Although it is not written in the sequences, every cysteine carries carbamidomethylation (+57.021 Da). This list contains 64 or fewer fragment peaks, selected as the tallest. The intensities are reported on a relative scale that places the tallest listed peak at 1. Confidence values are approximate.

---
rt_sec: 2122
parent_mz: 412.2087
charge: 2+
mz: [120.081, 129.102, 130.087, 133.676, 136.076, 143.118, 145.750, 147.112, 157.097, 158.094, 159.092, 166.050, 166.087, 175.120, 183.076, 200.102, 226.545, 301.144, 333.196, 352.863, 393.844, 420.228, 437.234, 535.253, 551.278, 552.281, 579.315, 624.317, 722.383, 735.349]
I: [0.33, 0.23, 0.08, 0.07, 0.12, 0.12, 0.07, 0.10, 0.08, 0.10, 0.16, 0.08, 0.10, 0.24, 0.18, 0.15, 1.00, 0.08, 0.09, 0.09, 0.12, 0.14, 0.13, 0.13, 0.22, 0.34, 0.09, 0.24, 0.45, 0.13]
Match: AQGFSWK (prob. 95%)
Molecular formula: C39H54N10O10; Calculated monoisotopic mass: 822.4024 Da; Precursor mass error: +0.5 ppm; Share of listed intensity explained: 33%; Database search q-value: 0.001; Measured neutral mass: 822.403 Da; Stretches of unproven order: A1-Q2, G3-F4
Fragment assignments:
120.08 immonium F
129.10 y1-H2O+
130.09 y1-NH3+
147.11 y1+
159.09 immonium W
183.08 b2-NH3+
200.10 b2+
333.20 y2+
420.23 y3+
624.32 y5+
735.35 y6-NH3+

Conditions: Origin (species): Fomitopsis pinicola. The digestion used trypsin. What were the spectra measured on? Orbitrap Exploris 480.